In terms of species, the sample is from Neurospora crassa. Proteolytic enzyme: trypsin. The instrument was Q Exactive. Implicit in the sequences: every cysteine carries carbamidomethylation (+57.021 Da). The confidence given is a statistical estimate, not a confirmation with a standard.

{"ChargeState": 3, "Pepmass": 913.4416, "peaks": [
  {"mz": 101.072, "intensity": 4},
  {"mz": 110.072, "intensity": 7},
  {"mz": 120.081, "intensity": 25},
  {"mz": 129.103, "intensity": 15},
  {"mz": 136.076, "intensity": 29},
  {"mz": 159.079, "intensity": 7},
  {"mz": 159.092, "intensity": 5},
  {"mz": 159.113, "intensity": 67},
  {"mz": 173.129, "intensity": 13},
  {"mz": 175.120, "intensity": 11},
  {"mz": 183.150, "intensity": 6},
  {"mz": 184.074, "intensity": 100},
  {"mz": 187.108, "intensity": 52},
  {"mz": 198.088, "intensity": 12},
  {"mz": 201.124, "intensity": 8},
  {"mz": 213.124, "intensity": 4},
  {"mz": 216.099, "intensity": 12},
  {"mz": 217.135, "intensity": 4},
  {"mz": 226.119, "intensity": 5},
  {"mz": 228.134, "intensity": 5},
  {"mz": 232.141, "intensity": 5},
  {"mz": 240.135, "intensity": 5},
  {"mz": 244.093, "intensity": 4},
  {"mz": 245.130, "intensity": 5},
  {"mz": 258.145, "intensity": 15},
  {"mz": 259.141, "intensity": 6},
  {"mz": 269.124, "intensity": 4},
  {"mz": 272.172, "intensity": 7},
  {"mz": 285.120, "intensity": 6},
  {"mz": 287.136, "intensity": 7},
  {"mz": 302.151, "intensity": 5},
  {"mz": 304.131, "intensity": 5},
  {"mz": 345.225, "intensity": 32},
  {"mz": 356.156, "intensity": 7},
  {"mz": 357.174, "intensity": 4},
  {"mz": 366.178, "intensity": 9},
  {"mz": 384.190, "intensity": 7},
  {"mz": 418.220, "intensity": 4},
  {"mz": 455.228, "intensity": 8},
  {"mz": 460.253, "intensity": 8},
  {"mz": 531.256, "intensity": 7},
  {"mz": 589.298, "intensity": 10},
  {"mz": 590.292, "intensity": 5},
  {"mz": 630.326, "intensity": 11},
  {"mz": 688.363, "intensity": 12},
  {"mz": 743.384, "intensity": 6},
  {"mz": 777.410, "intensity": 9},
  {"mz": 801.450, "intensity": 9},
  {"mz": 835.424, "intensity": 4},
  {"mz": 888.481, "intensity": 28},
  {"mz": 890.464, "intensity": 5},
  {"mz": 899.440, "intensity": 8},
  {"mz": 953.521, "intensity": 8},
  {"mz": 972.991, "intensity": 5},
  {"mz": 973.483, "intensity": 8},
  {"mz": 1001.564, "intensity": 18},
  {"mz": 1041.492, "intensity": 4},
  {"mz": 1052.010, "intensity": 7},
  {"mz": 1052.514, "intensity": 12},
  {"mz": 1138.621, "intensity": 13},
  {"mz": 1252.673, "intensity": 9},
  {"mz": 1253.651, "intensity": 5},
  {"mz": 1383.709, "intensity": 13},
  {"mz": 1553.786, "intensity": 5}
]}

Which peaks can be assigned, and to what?
175.12 is y_1, 232.14 is y_2, 345.23 is y_3, 460.25 is y_4, 589.30 is y_5, 688.36 is y_6, 801.45 is y_7, 888.48 is y_8, 1001.56 is y_9, 1138.62 is y_10, 1252.67 is y_11, 1383.71 is y_12, 777.41 is y_14²⁺, 899.44 is y_16²⁺, 972.99 is y_17²⁺, 1052.01 is y_19²⁺, 187.11 is b_2, 258.15 is b_3, 240.14 is b_3-H2O, 384.19 is b_5-H2O, 455.23 is b_6-H2O, 159.11 is a_2, 173.13 is internal LS-CO, 198.09 is internal ASG-H2O, 201.12 is internal LS, 216.10 is internal ASG, 217.14 is internal IM-CO, 245.13 is internal IM, 287.14 is internal ASGA, 302.15 is internal GIM, 110.07 is H immonium, 120.08 is F immonium, 136.08 is Y immonium, 1052.51 is y_19²⁺ iso1

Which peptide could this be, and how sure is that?
SVASGAYSAFEDGIMNHLSLVEDLGR (very high)

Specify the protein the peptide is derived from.
Nuclear pore complex subunit Nup192 (NCU00273, Q7RZU0), residues 901 to 926.